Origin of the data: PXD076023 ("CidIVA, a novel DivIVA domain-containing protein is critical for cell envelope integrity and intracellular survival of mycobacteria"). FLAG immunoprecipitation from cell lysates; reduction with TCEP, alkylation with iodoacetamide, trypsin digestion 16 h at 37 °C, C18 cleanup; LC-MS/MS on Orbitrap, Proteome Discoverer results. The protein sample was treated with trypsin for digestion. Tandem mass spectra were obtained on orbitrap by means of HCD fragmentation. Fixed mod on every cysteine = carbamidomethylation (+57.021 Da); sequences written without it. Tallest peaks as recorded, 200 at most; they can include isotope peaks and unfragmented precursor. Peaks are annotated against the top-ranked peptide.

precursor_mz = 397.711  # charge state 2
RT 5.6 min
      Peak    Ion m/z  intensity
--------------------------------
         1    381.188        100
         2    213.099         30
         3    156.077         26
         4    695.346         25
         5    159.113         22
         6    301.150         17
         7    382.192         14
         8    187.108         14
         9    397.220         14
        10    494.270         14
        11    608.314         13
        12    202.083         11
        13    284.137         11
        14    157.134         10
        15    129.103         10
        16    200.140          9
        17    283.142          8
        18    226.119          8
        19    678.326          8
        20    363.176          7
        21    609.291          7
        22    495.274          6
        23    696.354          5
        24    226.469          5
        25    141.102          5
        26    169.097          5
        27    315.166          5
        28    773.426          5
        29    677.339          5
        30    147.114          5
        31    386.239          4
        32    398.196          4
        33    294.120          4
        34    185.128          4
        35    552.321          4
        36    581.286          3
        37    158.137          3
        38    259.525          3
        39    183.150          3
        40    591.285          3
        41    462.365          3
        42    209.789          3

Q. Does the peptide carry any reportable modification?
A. None to report.

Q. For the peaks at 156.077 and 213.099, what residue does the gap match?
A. Gap of 57.022 observed, consistent with residue mass 57.021 for glycine (G).

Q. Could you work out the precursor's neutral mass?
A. Taking the proton mass 1.00728 off the m/z and then multiplying by 2 gives 793.407 Da.

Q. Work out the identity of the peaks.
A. 381.188 = y4 | 213.099 = y2 | 156.077 = y1 | 695.346 = y7 | 159.113 = a2 | 301.150 = b3 | 382.192 = y4 isotope | 187.108 = b2 | 494.270 = y5 | 608.314 = y6 | 202.083 = internal SN | 284.137 = y3 | 283.142 = b3-H2O | 226.119 = internal PAG | 678.326 = y7-NH3 | 363.176 = y4-H2O | 495.274 = y5 isotope | 696.354 = y7 isotope | 169.097 = b2-H2O | 315.166 = internal SNL | 677.339 = y7-H2O | 591.285 = y6-NH3

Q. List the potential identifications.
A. VSNLPAGH
How sure: confident, 99%

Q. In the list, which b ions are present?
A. b2 and b3.